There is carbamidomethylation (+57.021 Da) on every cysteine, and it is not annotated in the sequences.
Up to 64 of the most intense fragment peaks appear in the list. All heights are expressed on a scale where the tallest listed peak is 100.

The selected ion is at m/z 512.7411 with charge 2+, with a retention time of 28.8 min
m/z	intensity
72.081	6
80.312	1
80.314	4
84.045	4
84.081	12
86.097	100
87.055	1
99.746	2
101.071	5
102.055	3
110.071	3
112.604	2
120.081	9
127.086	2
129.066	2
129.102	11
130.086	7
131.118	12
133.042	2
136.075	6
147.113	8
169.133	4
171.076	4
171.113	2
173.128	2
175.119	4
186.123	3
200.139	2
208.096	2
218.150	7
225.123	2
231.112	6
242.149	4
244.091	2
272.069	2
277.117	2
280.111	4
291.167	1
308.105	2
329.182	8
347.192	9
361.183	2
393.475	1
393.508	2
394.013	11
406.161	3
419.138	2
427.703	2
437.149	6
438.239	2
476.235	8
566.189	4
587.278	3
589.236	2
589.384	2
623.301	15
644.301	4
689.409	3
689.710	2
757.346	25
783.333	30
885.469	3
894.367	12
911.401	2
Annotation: 84.045 imm. E-18, 84.081 imm. K-17, 86.097 imm. L/I, 101.071 imm. Q, 102.055 imm. E, 120.081 imm. F, 129.102 y1-18, 130.086 y1-17, 133.042 imm. C(cam), 147.113 y1, 200.139 y2-18, 218.150 y2, 225.123 b2-17, 242.149 b2, 277.117 internal-FE, 280.111 internal-CF-28, 308.105 internal-CF, 329.182 y3-18, 347.192 y3, 406.161 internal-FEE, 419.138 internal-CFE-18, 437.149 internal-CFE, 476.235 y4, 566.189 internal-CFEE, 623.301 y5, 783.333 y6, 894.367 y7-17
Best candidate: IQCFEEAK (0.99)
Explained intensity: 67%; Cleavages seen: 6 of 7; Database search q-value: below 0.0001; Neutral mass: 1023.468 Da; Order taken from the database: I1-Q2

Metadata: In terms of species, the sample is from Schistosoma mansoni. The sample: material: esophageal fragment of adult worm; time: adult, 45 days after mouse infection. The enzyme used for digestion was trypsin. The spectra were recorded on Q Exactive HF.